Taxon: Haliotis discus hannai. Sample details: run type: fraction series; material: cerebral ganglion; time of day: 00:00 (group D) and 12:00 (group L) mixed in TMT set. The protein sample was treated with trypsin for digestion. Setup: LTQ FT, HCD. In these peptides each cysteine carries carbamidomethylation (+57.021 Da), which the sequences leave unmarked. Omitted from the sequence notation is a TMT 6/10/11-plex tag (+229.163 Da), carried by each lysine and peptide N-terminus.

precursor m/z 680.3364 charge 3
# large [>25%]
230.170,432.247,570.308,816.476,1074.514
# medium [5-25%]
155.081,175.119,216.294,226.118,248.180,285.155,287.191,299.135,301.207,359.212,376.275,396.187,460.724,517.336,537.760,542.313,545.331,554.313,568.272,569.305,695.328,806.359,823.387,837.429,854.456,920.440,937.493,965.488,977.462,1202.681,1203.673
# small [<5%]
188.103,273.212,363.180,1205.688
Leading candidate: GP[Oxidation]P[Oxidation]GPP[Oxidation]GQPGPQGFQGMR
Conf.: uncertain, 55%
Competing matches: GPP[Oxidation]GP[Oxidation]P[Oxidation]GQPGPQGFQGMR (outside chance, 15%)
The site of the modification is ambiguous.
Neutral mass: 2037.987 Da
Peaks accounted for for the leading candidate: 155.081 internal-GP, 175.119 y1, 226.118 internal-QP, 230.170 whole tag, 287.191 b1, 299.135 internal-P[Oxidation]GQ, 363.180 y3, 396.187 internal-PP[Oxidation]GQ, 460.724 y8^2, 537.760 y10^2, 542.313 a4, 570.308 b4, 695.328 y6, 806.359 y7-NH3, 823.387 y7, 837.429 b7, 920.440 y8, 937.493 a8, 965.488 b8, 977.462 y9, 1074.514 y10